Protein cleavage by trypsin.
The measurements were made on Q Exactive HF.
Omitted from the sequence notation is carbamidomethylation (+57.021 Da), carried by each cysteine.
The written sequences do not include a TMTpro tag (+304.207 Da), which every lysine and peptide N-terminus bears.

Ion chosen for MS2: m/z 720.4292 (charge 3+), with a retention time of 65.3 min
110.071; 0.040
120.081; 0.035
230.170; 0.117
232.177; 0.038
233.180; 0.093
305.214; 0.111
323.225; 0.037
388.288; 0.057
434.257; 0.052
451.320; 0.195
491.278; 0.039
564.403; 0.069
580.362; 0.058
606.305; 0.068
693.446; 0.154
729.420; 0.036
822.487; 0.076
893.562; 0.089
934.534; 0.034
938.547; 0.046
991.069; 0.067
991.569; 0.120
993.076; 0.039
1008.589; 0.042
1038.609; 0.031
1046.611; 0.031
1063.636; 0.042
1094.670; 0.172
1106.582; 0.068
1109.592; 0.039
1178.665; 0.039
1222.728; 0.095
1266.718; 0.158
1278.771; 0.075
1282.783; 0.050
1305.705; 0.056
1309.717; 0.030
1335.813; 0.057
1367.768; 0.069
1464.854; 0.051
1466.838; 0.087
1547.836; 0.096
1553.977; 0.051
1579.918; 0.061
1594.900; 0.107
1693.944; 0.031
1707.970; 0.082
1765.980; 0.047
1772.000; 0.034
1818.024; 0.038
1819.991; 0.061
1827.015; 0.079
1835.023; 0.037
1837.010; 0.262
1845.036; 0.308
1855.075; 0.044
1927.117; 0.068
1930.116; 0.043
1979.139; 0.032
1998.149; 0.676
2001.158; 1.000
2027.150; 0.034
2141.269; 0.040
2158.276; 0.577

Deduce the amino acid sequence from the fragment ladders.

Precursor record: m/z 720.4292 | charge 3+ | neutral mass 2158.266 Da.

y ions read from the C-terminal end; the starting point is water plus a proton (19.018):
y1 451.320: +432.302 = K(+304.21)
y2 580.362: +129.042 = E
y3 693.446: +113.084 = L/I
y5 893.562: +200.116 = a gap consistent with L/I + S, or T + V
y6 1008.589: +115.027 = D
y8 1553.977: +545.388 = a gap consistent with K(+304.21) + L/I
From the end of the y ladder to the whole peptide (MH+): 605.30 = a gap consistent with D + W, after taking off the terminal +304.21

b ions in order from the N-terminus, measured from a proton (1.007):
b(n) 491.278: +490.271 = a gap consistent with W, or A + D, or E + G, after taking off the terminal +304.21
b(n) 606.305: +115.027 = D
b(n) 1038.609: +432.304 = K(+304.21)
b(n) 1266.718: +228.109 = a gap consistent with D + L/I, or E + V, or M + P
b(n) 1367.768: +101.050 = T
b(n) 1466.838: +99.070 = V
b(n) 1579.918: +113.080 = L/I
From the last b ion to the whole peptide (MH+, less water): 561.34 = a gap consistent with E + K(+304.21)

Between the cleavages of b 1038.609 and y 1008.589, by the precursor mass: 113.08 = L/I

From these steps alone: [gap 490.271]DKLDTVLEK. Read L as L or I.

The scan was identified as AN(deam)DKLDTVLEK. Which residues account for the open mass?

Gap 490.271 -> (tmtpro)-AN(deam) (490.271)
Calculated mass 2158.267 Da; observed 2158.266 Da.

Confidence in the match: 95%
Annotated peaks:
cleaved tag: 305.214
y1+: 451.320
b2+: 491.278
y2+: 580.362
b3+: 606.305
y3+: 693.446
y5+: 893.562
y6-NH3+: 991.569
y6+: 1008.589
b4+: 1038.609
b6+: 1266.718
b7+: 1367.768
b8+: 1466.838
y8+: 1553.977
b9+: 1579.918